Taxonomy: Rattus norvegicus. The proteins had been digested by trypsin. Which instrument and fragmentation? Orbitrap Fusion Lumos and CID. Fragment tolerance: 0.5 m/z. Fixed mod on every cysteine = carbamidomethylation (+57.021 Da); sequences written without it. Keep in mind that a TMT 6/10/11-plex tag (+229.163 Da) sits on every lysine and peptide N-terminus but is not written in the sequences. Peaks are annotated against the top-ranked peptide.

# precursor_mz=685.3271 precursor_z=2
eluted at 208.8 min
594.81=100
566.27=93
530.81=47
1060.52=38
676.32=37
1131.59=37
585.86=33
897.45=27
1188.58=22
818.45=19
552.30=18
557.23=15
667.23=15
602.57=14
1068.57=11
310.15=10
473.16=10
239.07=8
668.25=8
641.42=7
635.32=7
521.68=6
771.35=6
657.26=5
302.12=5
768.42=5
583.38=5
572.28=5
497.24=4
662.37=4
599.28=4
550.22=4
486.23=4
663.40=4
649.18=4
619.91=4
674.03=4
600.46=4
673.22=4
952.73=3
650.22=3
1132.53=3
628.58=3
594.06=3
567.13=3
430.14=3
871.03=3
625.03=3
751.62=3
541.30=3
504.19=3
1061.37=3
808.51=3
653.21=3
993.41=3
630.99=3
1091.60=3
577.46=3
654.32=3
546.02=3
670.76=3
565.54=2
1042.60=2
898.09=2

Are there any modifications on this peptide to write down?
The answer is no.

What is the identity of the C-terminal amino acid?
Tyrosine, written Y.

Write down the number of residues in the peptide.
A total of 9 residues.

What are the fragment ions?
239.07 → y(2) +GY
310.15 → y(3) +A
473.16 → y(4) +Y
993.41 → y(8)
768.42 → b(4)
897.45 → b(5) +E
1060.52 → b(6) +Y
1131.59 → b(7) +A
1188.58 → b(8) +G
1042.60 → b(6)-H2O
577.46 → a(3)
676.32 → prec-H2O++
1061.37 → b(6) 13C
1132.53 → b(7) 13C

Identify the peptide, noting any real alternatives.
FIDYEYAGY (99%)

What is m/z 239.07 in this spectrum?
Ion y(2) is the peak at m/z 239.07: the last 2 residues (GY), charge 1+.

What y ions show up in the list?
y2, y3, y4 and y8.